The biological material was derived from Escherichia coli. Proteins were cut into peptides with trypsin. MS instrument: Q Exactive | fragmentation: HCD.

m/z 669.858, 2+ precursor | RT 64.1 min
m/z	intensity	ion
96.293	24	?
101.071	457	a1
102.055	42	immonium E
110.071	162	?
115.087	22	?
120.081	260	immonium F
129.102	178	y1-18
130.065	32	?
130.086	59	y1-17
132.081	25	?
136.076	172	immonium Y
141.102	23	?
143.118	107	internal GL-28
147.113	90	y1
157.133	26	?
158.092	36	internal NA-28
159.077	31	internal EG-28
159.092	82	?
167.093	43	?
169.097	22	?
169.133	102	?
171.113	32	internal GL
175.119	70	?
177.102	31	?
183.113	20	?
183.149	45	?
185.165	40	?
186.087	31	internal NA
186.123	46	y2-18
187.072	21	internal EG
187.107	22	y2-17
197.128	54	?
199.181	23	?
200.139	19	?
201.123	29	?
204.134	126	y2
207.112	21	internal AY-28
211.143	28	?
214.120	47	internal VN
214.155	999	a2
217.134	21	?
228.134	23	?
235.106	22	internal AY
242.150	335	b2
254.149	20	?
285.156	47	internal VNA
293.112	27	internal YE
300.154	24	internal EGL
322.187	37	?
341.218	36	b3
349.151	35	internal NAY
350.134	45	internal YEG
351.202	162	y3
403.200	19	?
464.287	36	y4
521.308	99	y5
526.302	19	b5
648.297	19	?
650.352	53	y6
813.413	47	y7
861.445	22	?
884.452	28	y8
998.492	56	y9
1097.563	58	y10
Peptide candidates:
1) (+57.02)-ALVNAYEGLFGK - 70%